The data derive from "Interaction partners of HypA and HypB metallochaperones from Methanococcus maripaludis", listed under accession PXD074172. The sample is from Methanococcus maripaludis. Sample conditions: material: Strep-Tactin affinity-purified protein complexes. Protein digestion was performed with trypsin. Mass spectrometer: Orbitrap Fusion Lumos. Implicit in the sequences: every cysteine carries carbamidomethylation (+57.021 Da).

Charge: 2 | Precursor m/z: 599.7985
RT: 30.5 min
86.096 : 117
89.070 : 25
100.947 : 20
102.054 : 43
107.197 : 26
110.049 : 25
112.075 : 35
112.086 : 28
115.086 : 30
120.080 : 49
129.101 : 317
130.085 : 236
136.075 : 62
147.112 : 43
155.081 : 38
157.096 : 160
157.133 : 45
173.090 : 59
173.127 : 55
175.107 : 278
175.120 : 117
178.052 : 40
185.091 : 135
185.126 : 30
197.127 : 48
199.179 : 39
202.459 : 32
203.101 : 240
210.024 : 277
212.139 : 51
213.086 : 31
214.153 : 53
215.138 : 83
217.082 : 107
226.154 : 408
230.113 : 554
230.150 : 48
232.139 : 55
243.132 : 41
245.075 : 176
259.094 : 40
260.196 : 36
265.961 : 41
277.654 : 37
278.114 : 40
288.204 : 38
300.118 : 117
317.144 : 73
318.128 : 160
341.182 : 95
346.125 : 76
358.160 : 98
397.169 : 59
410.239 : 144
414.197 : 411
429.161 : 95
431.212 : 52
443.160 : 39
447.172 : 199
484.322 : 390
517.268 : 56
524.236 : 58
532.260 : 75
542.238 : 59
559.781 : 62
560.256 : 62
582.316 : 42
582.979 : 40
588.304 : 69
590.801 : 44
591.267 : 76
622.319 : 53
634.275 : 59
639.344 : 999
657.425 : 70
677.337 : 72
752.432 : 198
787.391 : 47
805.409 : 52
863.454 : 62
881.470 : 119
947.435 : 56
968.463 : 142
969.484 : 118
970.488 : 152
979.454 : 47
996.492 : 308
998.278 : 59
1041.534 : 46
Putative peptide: TTDELPKPSPN
Chance of being right: 0.99
Competing matches: none close
Formula: C51H83N13O20 | Explained intensity: 58% | Bond coverage: 7 of 10 | Stretches of unproven order: P6-K7, P10-N11
Peak labels:
* 86.096 = imm(L/I)
* 102.054 = imm(E)
* 175.107 = a2
* 185.091 = b2-H2O
* 203.101 = b2
* 213.086 = y2-NH3
* 215.138 = int EL-CO
* 217.082 = int TD
* 226.154 = int PK
* 230.113 = y2
* 243.132 = int EL
* 245.075 = int DE
* 300.118 = b3-H2O
* 317.144 = y3
* 318.128 = b3
* 346.125 = int TDE
* 358.160 = int DEL
* 397.169 = y4-NH3
* 410.239 = int PKPS
* 414.197 = y4
* 429.161 = b4-H2O
* 447.172 = b4
* 532.260 = a5
* 542.238 = b5-H2O
* 560.256 = b5
* 622.319 = y6-NH3
* 639.344 = y6
* 752.432 = y7
* 863.454 = y8-H2O
* 881.470 = y8
* 969.484 = b9
* 996.492 = y9